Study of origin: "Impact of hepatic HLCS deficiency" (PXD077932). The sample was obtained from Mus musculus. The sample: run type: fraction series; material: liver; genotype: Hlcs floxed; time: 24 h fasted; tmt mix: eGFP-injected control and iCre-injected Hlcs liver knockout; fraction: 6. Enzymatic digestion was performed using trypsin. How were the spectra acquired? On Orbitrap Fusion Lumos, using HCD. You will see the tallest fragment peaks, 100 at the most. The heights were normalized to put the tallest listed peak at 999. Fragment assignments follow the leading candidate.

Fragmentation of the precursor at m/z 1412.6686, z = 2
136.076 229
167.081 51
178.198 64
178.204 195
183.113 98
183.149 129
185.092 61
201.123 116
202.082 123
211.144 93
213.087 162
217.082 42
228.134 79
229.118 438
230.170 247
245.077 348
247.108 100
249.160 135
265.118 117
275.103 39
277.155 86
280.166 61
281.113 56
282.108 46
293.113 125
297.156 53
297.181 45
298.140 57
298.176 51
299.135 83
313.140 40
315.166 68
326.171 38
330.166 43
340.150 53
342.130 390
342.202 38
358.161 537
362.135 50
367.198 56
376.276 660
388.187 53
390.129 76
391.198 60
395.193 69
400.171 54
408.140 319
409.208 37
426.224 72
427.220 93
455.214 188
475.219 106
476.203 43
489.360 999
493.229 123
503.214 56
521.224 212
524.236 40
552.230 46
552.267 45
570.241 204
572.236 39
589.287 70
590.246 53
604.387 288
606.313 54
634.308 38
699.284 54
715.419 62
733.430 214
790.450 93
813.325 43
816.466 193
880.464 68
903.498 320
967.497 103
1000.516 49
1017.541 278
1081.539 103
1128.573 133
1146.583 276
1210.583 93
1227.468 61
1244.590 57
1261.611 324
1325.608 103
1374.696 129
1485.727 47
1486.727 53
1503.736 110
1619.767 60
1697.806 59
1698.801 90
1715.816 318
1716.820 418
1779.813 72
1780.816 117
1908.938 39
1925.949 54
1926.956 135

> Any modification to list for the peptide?
Yes, namely oxidation on M18 and a TMT 6/10/11-plex tag on K22.

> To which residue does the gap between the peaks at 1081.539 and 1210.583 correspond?
The two peaks differ by 129.044; this matches glutamate (E), residue mass 129.043.

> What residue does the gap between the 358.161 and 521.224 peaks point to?
The spacing comes out at 163.063. That corresponds to tyrosine (Y), residue mass 163.063.

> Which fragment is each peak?
| m/z | ion |
|---|---|
| 376.276 | y1+ |
| 489.360 | y2+ |
| 604.387 | y3+ |
| 733.430 | y4+ |
| 880.464 | y5+ |
| 967.497 | y6+ |
| 1081.539 | y7+ |
| 1210.583 | y8+ |
| 1325.608 | y9+ |
| 1779.813 | y13+ |
| 229.118 | b2+ |
| 358.161 | b3+ |
| 521.224 | b4+ |
| 634.308 | b5+ |
| 715.419 | y4-H2O+ |
| 816.466 | y5-CH4SO+ |
| 903.498 | y6-CH4SO+ |
| 1017.541 | y7-CH4SO+ |
| 1146.583 | y8-CH4SO+ |
| 1261.611 | y9-CH4SO+ |
| 1374.696 | y10-CH4SO+ |
| 1503.736 | y11-CH4SO+ |
| 1715.816 | y13-CH4SO+ |
| 1925.949 | y15-CH4SO+ |
| 340.150 | b3-H2O+ |
| 503.214 | b4-H2O+ |
| 201.123 | a2+ |
| 330.166 | a3+ |
| 493.229 | a4+ |
| 606.313 | a5+ |
| 280.166 | internal SPL-H2O |
| 297.156 | internal LNS-H2O |
| 298.176 | internal SPL |
| 299.135 | internal NSP |
| 315.166 | internal LNS |
| 326.171 | internal LPD |
| 342.130 | internal PDE |
| 390.129 | internal DEY-H2O |
| 391.198 | internal YLN |
| 408.140 | internal DEY |
| 455.214 | internal LPDE |
| 552.267 | internal PLPDE |
| 570.241 | internal PDEID |
| 699.284 | internal PDEIDE |
| 136.076 | Imm-Y |
| 230.170 | tag ion |
| 1716.820 | y13-CH4SO+ isotope |
| 1780.816 | y13+ isotope |

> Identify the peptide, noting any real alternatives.
LDEYLNSPLPDEIDENSM[+15.9949]EDIK[+229.1629] (99%)